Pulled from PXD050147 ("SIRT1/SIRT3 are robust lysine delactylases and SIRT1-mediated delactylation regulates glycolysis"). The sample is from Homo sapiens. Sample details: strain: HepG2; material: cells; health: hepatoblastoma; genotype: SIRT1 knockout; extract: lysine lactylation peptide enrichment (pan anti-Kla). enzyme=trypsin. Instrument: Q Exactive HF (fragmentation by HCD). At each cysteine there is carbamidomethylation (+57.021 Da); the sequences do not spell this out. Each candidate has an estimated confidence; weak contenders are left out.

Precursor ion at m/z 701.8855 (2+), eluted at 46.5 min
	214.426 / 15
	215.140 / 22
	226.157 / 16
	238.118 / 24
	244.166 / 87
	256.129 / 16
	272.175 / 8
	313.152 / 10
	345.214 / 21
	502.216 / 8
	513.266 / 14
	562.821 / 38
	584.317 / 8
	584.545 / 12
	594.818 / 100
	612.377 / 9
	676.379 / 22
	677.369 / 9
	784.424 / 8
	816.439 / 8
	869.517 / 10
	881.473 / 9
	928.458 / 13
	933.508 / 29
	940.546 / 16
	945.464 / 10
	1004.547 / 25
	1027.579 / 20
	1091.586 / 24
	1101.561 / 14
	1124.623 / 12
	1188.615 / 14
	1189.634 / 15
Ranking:
- LTPSAGK[Lactyl]AM[Oxidation]LTPK	strong
PTMs: lactylation on K7 and oxidation on M9; Molecular formula: C61H107N15O20S; Intensity explained: 83%; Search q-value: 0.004; From protein: Proliferation marker protein Ki-67 (MKI67, P46013); Protein positions: 1166-1178; Species: Homo sapiens; Measured neutral mass: 1401.756 Da; Order not shown by the fragments: L1-T2, G6-K7, A8-M9, P12-K13
Matched peaks: 244.166 y(2) | 345.214 y(3) | 676.379 y(6) | 933.508 y(8) | 1004.547 y(9) | 1091.586 y(10) | 1188.615 y(11) | 594.818 y(11) 2+ | 215.140 b(2) | 945.464 b(9) | 226.157 y(2)-H2O | 612.377 y(6)-CH4SO | 869.517 y(8)-CH4SO | 940.546 y(9)-CH4SO | 1027.579 y(10)-CH4SO | 562.821 y(11)-CH4SO 2+ | 881.473 b(9)-CH4SO | 928.458 b(9)-NH3 | 238.118 internal-PSA-H2O | 256.129 internal-PSA | 313.152 internal-PSAG | 513.266 internal-PSAGK[Lactyl]